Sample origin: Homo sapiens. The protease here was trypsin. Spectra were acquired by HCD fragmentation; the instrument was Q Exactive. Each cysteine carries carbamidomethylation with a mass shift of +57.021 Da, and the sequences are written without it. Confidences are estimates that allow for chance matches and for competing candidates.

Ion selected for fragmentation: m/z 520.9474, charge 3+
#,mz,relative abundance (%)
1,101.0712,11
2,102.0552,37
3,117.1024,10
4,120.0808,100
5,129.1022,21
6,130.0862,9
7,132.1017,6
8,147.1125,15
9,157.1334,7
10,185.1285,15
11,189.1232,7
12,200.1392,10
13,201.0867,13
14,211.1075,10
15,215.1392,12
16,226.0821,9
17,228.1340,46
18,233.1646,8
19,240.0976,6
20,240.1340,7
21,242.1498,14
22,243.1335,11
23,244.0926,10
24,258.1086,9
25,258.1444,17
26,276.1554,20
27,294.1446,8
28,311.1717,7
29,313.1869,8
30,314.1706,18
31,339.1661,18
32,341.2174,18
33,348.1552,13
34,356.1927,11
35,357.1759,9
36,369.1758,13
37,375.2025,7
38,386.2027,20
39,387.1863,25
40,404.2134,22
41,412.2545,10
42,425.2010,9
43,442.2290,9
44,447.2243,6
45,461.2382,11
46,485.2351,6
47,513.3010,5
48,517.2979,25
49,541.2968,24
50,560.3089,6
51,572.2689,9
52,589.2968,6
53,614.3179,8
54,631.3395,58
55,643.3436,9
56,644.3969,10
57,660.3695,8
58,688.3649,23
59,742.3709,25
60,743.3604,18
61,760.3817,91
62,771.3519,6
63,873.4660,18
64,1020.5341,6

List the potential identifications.
1. VQLAEFLENLQEK | 99%

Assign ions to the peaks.
Q immonium at 101.0712, E immonium at 102.0552, F immonium at 120.0808, y1-H2O at 129.1022, y1-NH3 at 130.0862, y1 at 147.1125, internal LA-CO at 157.1334, internal LA at 185.1285, a2 at 200.1392, internal AE at 201.0867, b2-NH3 at 211.1075, internal LE-CO at 215.1392, internal EN-H2O at 226.0821, b2 at 228.1340, internal QE-H2O at 240.0976, internal QL at 242.1498, internal LE at 243.1335, internal EN at 244.0926, internal QE at 258.1086, y2-H2O at 258.1444, y2 at 276.1554, internal QLA at 313.1869, internal LAE at 314.1706, internal LEN-H2O at 339.1661, b3 at 341.2174, internal AEF at 348.1552, internal NLQ at 356.1927, internal LEN at 357.1759, y3-H2O at 386.2027, y3-NH3 at 387.1863, y3 at 404.2134, b4 at 412.2545, internal QLAE at 442.2290, internal LAEF at 461.2382, internal ENLQ at 485.2351, a5 at 513.3010, y4 at 517.2979, b5 at 541.2968, y5-NH3 at 614.3179, y5 at 631.3395, a6 at 660.3695, b6 at 688.3649, y6-H2O at 742.3709, y6-NH3 at 743.3604, y6 at 760.3817, y7 at 873.4660, y8 at 1020.5341

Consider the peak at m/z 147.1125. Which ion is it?
m/z 147.1125 is labelled y1, which refers to the last residue (K), charge 1+.

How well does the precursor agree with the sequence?
A theoretical m/z of 520.9471 puts the error at +0.5 ppm.

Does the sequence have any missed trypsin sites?
No missed sites.